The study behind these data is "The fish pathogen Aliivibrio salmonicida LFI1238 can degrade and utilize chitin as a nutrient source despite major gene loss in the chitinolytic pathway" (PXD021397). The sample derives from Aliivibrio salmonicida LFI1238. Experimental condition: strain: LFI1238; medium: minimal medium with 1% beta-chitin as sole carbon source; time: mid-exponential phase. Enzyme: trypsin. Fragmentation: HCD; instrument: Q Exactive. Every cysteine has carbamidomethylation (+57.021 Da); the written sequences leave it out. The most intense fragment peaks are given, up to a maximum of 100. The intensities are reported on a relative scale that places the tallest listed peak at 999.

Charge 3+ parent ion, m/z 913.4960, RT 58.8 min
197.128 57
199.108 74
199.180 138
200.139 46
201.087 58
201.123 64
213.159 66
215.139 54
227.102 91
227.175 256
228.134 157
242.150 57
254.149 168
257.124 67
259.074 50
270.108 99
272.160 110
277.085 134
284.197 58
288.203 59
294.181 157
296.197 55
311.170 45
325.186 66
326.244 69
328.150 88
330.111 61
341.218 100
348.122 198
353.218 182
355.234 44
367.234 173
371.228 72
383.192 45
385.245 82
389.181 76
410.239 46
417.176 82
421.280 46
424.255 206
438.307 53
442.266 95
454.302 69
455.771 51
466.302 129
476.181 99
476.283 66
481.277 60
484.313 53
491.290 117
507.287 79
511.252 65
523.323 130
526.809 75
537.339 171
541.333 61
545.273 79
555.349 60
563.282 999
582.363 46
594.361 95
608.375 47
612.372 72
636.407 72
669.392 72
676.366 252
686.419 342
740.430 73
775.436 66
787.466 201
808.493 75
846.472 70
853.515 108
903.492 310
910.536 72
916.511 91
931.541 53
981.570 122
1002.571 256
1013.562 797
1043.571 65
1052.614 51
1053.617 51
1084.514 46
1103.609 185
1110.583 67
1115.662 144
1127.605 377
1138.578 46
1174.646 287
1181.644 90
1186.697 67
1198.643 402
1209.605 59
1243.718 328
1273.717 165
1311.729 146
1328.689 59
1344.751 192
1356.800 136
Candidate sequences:
#1 LLVQQSALGAAEM(+15.99)VIANPETPLSTLR 0.99
Formula: C119H204N32O39S | Explained intensity: 38% | Cleavages seen: 21 of 25 | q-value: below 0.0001 | Protein match: Pyrroline-5-carboxylate reductase (proC, B6EMU8) | Protein's organism: Aliivibrio salmonicida | Precursor neutral mass: 2737.466 Da | Order not fixed by the main ion series: P21-L22, S23-T24, L25-R26
Explained peaks: 199.180 a2 | 227.175 b2 | 242.150 internal ALG | 254.149 internal SAL-H2O | 272.160 internal SAL | 284.197 internal VIA | 288.203 y2 | 326.244 b3 | 328.150 internal PET | 330.111 internal AEM(+15.99)-H2O | 341.218 internal LVQ | 348.122 internal AEM(+15.99) | 454.302 b4 | 476.283 y4 | 507.287 y9 2+ | 582.363 b5 | 669.392 b6 | 686.419 y6 | 740.430 b7 | 787.466 y7 | 853.515 b8 | 910.536 b9 | 916.511 y8 | 981.570 b10 | 1013.562 y9 | 1052.614 b11 | 1053.617 b11 M+1 | 1110.583 y10-NH3 | 1127.605 y10 | 1181.644 b12 | 1198.643 y11 | 1311.729 y12 | 1328.689 b13